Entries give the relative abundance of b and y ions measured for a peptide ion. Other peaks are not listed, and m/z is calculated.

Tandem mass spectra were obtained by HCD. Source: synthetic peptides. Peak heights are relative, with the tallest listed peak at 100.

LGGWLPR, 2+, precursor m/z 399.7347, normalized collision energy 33
171.11 4 b2
175.12 100 y1
228.13 7 b3
272.17 56 y2
385.26 83 y3
685.38 81 y6

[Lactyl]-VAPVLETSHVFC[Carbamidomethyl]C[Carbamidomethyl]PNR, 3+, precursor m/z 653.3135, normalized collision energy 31
172.10 100 b1
175.12 75 y1
243.13 43 b2
289.16 3 y2
340.19 5 b3
386.21 22 y3
439.26 14 b4
546.25 3 y4
681.38 1 b6
782.43 7 b7
809.88 15 y13^2+
835.39 2 b14^2+
858.40 18 y14^2+
892.41 1 b15^2+
1105.59 1 b10
1176.50 3 y9

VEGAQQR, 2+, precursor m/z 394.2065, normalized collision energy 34
175.12 100 y1
229.12 8 b2
286.14 12 b3
303.18 8 y2

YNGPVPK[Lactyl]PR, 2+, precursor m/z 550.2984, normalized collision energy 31
175.12 29 y1
272.17 37 y2
278.11 24 b2
285.17 16 y4^2+
335.14 6 b3
383.23 2 y6^2+
432.19 1 b4
472.29 4 y3
531.26 1 b5
569.34 100 y4
668.41 9 y5
765.46 14 y6
822.48 31 y7
936.53 3 y8

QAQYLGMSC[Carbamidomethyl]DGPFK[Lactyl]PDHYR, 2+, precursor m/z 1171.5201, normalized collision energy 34
175.12 22 y1
200.10 19 b2
328.16 47 b3
338.18 14 y2
475.24 91 y3
491.22 12 b4
687.32 88 y5
887.44 19 y6
1131.56 15 y8
1188.58 100 y9
1303.61 10 y10
1738.73 5 y14

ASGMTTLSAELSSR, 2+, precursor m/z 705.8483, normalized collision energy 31
159.08 14 b2
175.12 87 y1
216.10 31 b3
262.15 65 y2
347.14 13 b4
349.18 21 y3
375.19 2 y7^2+
448.19 4 b5
462.27 21 y4
532.78 3 y10^2+
549.23 21 b6
591.31 28 y5
662.35 75 y6
670.33 6 y13^2+
749.38 100 y7
820.39 3 b9
862.46 46 y8
963.51 71 y9
1064.56 74 y10
1195.60 5 y11
1236.58 2 b13
1252.62 8 y12